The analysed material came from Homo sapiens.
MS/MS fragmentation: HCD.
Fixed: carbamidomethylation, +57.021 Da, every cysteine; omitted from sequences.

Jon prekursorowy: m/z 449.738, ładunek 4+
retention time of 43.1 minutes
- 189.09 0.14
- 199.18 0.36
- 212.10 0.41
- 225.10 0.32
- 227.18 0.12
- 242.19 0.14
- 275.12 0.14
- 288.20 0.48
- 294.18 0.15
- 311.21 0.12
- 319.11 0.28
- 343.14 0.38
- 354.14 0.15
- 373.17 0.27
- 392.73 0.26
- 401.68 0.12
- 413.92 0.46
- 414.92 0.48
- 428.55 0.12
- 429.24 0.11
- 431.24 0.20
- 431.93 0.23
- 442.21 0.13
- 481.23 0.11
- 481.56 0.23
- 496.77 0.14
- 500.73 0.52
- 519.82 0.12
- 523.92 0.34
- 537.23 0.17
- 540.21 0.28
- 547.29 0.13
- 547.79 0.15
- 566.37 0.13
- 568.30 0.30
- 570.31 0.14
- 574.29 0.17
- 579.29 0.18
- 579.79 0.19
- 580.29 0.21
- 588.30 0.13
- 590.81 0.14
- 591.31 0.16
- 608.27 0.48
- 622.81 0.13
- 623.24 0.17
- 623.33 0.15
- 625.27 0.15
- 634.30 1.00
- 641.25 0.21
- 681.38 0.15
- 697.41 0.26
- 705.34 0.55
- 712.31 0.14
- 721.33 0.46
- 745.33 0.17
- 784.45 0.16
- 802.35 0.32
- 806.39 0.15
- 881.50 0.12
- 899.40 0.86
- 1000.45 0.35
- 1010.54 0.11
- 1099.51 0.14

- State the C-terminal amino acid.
  K = lysine.

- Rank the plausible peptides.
  LLKPNMVTPGHACTQ(deam)K (confidence 0.99)

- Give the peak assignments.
  199.18 [a2] | 227.18 [b2] | 343.14 [int(PNM)] | 373.17 [y6^2] | 401.68 [y7^2] | 442.21 [int(PNMV)] | 481.23 [y13^3] | 500.73 [y9^2] | 523.92 [y14^3] | 537.23 [y4] | 566.37 [b5] | 608.27 [y5] | 697.41 [b6] | 721.33 [y13^2] | 745.33 [y6] | 802.35 [y7] | 899.40 [y8] | 1000.45 [y9] | 1099.51 [y10]

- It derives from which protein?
  Fructose-bisphosphate aldolase A (ALDOA, P04075), residues 228 to 243.